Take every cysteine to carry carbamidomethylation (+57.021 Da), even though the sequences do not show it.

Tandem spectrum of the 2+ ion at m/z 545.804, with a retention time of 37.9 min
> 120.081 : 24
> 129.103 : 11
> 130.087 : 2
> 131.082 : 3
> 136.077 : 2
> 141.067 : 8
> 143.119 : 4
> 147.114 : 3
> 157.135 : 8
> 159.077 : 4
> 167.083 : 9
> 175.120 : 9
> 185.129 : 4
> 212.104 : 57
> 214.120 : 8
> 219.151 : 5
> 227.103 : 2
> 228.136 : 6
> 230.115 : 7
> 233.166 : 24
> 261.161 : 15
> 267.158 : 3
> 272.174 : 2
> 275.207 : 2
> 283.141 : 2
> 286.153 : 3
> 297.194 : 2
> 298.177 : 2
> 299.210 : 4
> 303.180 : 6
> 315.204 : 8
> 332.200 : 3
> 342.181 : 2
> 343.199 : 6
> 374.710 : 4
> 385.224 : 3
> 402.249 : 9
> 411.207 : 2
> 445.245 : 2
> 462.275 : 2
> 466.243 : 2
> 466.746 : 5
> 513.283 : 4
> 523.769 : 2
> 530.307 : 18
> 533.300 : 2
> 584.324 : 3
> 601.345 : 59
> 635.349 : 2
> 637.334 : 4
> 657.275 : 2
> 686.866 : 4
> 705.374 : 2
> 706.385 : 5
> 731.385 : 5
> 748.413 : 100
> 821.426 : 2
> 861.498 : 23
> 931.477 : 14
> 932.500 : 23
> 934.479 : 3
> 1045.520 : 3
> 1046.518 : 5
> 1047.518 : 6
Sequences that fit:
  GTALFAQVQR [confident]
PTMs: none
Formula: C48H79N15O14
Share of listed intensity explained: 72%
Bond coverage: 8 of 9
Precursor neutral mass: 1089.593 Da
Ions assigned: 748.413: y6 | 601.345: y5 | 212.104: b3-H2O | 233.166: LF-CO internal | 120.081: Imm-F | 861.498: y7 | 530.307: y4 | 261.161: LF internal | 402.249: y3 | 175.120: y1 | 315.204: a4 | 141.067: b2-H2O | 157.135: AL-CO internal | 230.115: b3 | 343.199: b4 | 303.180: y2 | 228.136: QV internal | 731.385: y6-NH3 | 513.283: y4-NH3 | 159.077: b2 | 374.710: y6++ | 185.129: AL internal | 332.200: ALF internal | 131.082: a2 | 286.153: y2-NH3 | 385.224: y3-NH3 | 584.324: y5-NH3

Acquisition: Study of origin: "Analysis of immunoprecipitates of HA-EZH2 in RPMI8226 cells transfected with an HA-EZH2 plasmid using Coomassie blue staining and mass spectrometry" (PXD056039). Species sampled: Homo sapiens. Protease: trypsin. Fragmentation by HCD; spectra measured on LTQ Orbitrap.